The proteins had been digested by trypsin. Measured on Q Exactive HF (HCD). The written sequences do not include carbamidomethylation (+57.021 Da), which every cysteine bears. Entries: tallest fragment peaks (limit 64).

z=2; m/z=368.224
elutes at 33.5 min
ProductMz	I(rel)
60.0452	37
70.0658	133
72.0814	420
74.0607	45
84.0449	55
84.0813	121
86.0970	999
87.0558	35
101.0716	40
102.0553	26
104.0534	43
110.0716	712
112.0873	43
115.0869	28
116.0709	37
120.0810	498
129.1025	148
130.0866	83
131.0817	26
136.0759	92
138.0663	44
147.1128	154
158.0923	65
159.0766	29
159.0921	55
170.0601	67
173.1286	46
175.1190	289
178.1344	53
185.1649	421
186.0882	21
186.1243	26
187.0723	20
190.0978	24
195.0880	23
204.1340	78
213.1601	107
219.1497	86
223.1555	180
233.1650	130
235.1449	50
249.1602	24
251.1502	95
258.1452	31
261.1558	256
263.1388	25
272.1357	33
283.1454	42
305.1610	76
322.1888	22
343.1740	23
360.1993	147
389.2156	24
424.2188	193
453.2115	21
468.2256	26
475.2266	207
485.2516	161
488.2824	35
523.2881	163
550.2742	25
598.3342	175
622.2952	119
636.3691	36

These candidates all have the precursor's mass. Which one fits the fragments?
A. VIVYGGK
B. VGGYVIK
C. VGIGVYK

A, i.e. VIVYGGK. Matched b and y ions stand at 7 for A, 2 for B and 2 for C.

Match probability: 99%
Annotation: 86.0970 -> L/I immonium, 185.1649 -> a2, 72.0814 -> V immonium, 261.1558 -> y3, 424.2188 -> y4, 523.2881 -> y5, 147.1128 -> y1, 129.1025 -> y1-H2O, 84.0813 -> K-NH3 immonium, 213.1601 -> b2, 136.0759 -> Y immonium, 130.0866 -> y1-NH3, 204.1340 -> y2, 636.3691 -> y6, 186.1243 -> y2-H2O